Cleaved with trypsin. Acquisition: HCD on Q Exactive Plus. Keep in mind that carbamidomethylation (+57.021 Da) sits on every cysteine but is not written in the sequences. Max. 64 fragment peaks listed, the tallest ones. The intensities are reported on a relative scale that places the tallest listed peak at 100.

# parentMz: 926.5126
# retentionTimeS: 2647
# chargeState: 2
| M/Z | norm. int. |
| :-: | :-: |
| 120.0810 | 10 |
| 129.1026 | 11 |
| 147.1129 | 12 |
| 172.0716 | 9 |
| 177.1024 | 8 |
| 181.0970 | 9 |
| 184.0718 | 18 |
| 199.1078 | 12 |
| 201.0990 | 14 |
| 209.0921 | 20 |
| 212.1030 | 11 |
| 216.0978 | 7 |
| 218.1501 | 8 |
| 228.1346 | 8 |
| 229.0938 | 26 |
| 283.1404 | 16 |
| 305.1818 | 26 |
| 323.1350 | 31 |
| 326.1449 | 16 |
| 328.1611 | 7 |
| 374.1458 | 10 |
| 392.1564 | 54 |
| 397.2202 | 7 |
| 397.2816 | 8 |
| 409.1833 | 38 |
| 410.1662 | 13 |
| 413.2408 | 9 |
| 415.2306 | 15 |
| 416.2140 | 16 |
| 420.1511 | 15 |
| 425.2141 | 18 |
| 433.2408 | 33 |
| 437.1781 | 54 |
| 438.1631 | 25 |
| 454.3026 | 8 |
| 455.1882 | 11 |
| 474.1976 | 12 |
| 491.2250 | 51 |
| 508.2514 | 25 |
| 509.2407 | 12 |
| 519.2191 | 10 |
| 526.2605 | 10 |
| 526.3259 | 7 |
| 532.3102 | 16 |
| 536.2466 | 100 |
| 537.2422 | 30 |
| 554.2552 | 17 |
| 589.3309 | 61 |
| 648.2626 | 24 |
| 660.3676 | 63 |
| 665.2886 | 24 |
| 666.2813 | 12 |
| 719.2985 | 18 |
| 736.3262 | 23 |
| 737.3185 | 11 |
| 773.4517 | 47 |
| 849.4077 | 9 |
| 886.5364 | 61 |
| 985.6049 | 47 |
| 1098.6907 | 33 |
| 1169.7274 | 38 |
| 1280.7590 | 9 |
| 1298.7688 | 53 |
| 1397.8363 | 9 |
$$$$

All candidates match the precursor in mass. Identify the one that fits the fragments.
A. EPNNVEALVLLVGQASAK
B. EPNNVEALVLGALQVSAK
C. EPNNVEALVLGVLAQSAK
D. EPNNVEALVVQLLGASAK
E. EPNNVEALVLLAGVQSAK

Choose E, EPNNVEALVLLAGVQSAK. Matched b and y ions per candidate: 13 for A, 13 for B, 13 for C, 12 for D and 16 for E.

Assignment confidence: firm
Ion assignments: 129.1026 [y1-H2O] | 147.1129 [y1] | 199.1078 [a2] | 201.0990 [int. NN-CO] | 209.0921 [b2-H2O] | 212.1030 [int. PN] | 216.0978 [int. QS] | 218.1501 [y2] | 228.1346 [int. VQ] | 229.0938 [int. NN] | 305.1818 [y3] | 323.1350 [b3-H2O] | 326.1449 [int. PNN] | 328.1611 [int. NNV] | 397.2816 [int. ALVL] | 413.2408 [int. VEAL] | 415.2306 [y4-H2O] | 416.2140 [y4-NH3] | 425.2141 [int. PNNV] | 433.2408 [y4] | 437.1781 [b4-H2O] | 438.1631 [b4-NH3] | 455.1882 [b4] | 526.2605 [a5] | 532.3102 [y5] | 536.2466 [b5-H2O] | 554.2552 [b5] | 589.3309 [y6] | 660.3676 [y7] | 665.2886 [b6-H2O] | 736.3262 [b7-H2O] | 773.4517 [y8] | 849.4077 [b8-H2O] | 886.5364 [y9] | 985.6049 [y10] | 1098.6907 [y11] | 1169.7274 [y12] | 1280.7590 [y13-H2O] | 1298.7688 [y13] | 1397.8363 [y14]